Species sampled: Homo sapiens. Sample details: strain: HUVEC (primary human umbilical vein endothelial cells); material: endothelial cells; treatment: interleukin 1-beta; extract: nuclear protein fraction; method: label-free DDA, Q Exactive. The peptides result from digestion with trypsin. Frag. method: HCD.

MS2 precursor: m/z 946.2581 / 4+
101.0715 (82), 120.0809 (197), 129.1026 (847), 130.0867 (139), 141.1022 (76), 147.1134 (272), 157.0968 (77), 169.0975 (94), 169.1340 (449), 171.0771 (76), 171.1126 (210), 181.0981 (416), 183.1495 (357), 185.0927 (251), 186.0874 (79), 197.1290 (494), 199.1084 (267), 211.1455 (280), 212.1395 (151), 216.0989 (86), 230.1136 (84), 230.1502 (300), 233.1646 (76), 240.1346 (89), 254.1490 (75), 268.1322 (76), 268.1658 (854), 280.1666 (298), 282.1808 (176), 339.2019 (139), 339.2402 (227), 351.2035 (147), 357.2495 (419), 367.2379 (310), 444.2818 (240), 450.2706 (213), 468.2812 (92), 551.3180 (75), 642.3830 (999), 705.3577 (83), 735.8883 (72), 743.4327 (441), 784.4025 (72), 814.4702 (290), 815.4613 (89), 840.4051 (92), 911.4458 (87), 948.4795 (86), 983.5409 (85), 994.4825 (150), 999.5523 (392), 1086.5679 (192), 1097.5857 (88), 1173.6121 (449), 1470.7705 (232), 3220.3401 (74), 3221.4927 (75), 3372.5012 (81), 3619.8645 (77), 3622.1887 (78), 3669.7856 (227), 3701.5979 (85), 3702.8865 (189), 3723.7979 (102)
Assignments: 101.0715 [imm. Q], 129.1026 [y1-H2O], 130.0867 [y1-NH3], 147.1134 [y1], 212.1395 [b2-H2O], 230.1502 [b2], 240.1346 [AAP internal], 268.1658 [APV internal], 282.1808 [PLA internal], 339.2019 [AAPV internal], 339.2402 [y3-H2O], 357.2495 [y3], 444.2818 [y4], 468.2812 [PLASV internal], 642.3830 [y6], 735.8883 [y15++], 743.4327 [y7], 814.4702 [y8], 983.5409 [b10], 999.5523 [y10], 1086.5679 [y11], 1097.5857 [b11], 1173.6121 [y12], 1470.7705 [y15]
Putative peptide: TKPLASVTNANTSSTQAAPVAVTTPTVSSGQATPTSPIK, 0.90
Mods: none
Chemical formula: C161H273N45O59
Calculated mass: 3780.9745 Da
Mass error: +7.6 ppm
Bond coverage: 13 of 38
Source protein: Protein phosphatase 1 regulatory subunit 12A (PPP1R12A, O14974)
Position in protein: 374-412
Order taken from the database: T1-K2, P3-A10, T12-T24, P25-V27, G30-Q31, P34-T35, P37-I38